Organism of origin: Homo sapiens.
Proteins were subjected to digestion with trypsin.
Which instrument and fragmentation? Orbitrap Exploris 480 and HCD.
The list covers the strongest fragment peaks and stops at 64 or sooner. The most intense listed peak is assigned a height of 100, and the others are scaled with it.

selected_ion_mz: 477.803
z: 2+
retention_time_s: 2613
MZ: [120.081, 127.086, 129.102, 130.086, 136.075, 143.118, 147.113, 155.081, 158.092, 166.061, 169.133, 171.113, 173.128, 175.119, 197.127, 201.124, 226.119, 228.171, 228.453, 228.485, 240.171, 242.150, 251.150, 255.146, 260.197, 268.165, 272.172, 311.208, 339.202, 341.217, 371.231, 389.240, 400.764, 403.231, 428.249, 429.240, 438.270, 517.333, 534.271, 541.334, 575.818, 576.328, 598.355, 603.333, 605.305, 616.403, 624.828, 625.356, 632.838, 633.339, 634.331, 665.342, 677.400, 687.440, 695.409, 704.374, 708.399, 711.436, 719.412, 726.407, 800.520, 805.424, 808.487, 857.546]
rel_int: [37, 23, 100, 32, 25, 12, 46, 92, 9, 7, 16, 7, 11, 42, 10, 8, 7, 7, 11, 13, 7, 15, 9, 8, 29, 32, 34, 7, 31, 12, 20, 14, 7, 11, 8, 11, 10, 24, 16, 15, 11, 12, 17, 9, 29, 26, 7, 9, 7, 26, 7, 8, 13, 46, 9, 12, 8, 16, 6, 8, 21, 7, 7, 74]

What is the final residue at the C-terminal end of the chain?
It is lysine (K).

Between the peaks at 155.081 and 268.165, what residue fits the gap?
The interval measures 113.084 and matches leucine or isoleucine (L/I), residue mass 113.084.

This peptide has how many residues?
It contains 9 residues.

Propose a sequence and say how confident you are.
PGLAVKELK (99%)

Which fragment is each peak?
y1	147.113
y2	260.197
y3	389.240
y4	517.333
y5	616.403
y6	687.440
y7	800.520
y7²⁺	400.764
y8	857.546
b2	155.081
b3	268.165
b4	339.202
b5	438.270
b7	695.409
b8	808.487
y1-H2O	129.102
y1-NH3	130.086
y3-H2O	371.231
b7-H2O	677.400
a2	127.086
a3	240.171
a4	311.208
GL-CO internal	143.118
GL internal	171.113
VK internal	228.171
GLA internal	242.150
GLAV internal	341.217
AVKE internal	428.249